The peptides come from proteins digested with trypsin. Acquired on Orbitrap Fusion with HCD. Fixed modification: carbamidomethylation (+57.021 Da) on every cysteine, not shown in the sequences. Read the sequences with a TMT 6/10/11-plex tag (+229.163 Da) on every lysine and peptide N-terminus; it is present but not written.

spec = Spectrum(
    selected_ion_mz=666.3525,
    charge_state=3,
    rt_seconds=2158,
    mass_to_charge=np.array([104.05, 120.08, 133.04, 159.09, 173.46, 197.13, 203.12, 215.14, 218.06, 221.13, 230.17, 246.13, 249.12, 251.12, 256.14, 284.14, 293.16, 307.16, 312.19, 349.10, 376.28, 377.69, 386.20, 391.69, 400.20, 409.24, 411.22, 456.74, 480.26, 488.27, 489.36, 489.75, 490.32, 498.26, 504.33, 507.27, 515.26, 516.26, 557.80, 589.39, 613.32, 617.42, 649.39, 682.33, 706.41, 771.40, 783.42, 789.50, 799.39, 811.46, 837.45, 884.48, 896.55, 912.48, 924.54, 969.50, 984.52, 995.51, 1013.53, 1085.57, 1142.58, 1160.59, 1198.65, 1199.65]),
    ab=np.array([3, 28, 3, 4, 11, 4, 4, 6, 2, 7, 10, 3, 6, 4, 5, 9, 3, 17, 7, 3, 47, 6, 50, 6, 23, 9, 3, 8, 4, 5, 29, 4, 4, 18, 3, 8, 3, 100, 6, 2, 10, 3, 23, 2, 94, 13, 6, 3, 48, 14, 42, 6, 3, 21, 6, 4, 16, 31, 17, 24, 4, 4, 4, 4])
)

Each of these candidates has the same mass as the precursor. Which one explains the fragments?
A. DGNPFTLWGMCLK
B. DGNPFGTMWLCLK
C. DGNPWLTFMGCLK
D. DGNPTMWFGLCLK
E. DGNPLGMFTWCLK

The answer is C. Counting the matched b and y ions gives 7 for A, 5 for B, 14 for C, 5 for D and 6 for E.

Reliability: 99%
Peak labels: {"104.05": "immonium M", "120.08": "immonium F", "133.04": "immonium C(cam)", "159.09": "immonium W", "197.13": "int LT-H2O", "215.14": "int LT", "218.06": "int GC", "221.13": "int TF-CO", "230.17": "whole tag", "249.12": "int TF", "256.14": "int PW-CO", "284.14": "int PW", "349.10": "int MGC", "376.28": "y1", "488.27": "a3", "489.36": "y2", "516.26": "b3", "613.32": "b4", "649.39": "y3", "706.41": "y4", "771.40": "a5", "799.39": "b5", "837.45": "y5", "884.48": "a6", "912.48": "b6", "984.52": "y6", "995.51": "b7-H2O", "1013.53": "b7", "1085.57": "y7", "1142.58": "b8-H2O", "1160.59": "b8", "1198.65": "y8", "1199.65": "y8+i"}